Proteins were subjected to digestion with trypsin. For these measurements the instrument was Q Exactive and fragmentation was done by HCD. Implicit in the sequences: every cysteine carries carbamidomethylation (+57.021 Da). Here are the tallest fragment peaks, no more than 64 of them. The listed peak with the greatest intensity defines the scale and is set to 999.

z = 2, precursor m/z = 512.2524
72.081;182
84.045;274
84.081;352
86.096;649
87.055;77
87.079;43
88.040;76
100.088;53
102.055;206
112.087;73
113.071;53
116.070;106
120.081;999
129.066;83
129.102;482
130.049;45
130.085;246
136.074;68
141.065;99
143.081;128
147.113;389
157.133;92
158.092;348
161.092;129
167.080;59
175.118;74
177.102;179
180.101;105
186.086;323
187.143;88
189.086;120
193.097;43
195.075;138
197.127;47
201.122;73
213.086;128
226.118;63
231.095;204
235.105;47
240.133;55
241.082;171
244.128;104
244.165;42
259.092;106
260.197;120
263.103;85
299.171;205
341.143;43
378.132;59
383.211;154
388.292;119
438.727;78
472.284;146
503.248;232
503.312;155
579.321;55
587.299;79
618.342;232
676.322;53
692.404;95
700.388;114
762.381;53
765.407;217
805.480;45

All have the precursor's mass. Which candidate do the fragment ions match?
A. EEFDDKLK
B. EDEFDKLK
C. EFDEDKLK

Option A.

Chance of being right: 0.99
Annotation: E-18 immonium at 84.05; K-17 immonium at 84.08; L/I immonium at 86.10; D immonium at 88.04; a1 at 102.06; F immonium at 120.08; y1-18 at 129.10; y1-17 at 130.09; y1 at 147.11; a2 at 231.10; internal-FD-28 at 235.11; b2-18 at 241.08; internal-DK at 244.13; b2 at 259.09; y2 at 260.20; internal-FD at 263.10; internal-FDD at 378.13; y6^2+ at 383.21; y3 at 388.29; y7-18^2+ at 438.73; p-18^2+ at 503.25; y4 at 503.31; y5 at 618.34; y6 at 765.41